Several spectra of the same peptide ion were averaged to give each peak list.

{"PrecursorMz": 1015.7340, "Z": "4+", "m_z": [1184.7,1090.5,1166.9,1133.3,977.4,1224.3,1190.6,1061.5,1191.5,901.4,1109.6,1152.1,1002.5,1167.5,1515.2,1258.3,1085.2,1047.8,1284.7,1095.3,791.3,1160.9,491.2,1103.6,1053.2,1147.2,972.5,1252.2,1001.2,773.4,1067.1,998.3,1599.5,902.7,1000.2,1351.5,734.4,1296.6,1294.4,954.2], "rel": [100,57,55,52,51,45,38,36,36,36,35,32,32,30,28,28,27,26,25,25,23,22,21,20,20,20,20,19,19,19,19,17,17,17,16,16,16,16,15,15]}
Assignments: 491.2 [y4], 734.4 [y7 +ATA], 791.3 [y8 +G], 1167.5 [y23^2], 1296.6 [y25^2 +C(+57.02)P], 1294.4 [b23^2], 1351.5 [b24^2 +I], 977.4 [b26^3 +LD], 1599.5 [b29^2 +VIG], 1067.1 [b29^3], 1090.5 [b30^3 +A], 1133.3 [b32^3 +GA], 1190.6 [b34^3 +TA], 1224.3 [b35^3 +T], 1258.3 [b36^3 +T], 773.4 [y8-H2O], 901.4 [b24^3 or y10-H2O], 1103.6 [y32^3 or b31-H2O^3], 1109.6 [b31^3 or y22^2]
First choice: TLLNYFESHGAVHC(+57.02)PDDGNPAEYILDVIGAGATATTNR
Match probability: 0.90
Mods: carbamidomethylation on C14
Molecular formula: C176H267N49O60S
Theoretical neutral mass: 4058.9069 Da
Backbone bonds with an ion: 12 of 37
Protein: Brefeldin A resistance protein (bfr1, P41820)
Species: Schizosaccharomyces pombe

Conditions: The sample was sourced from Schizosaccharomyces pombe. Fragmentation was carried out by CID. MS2 resolution: low (0.5 m/z tolerance).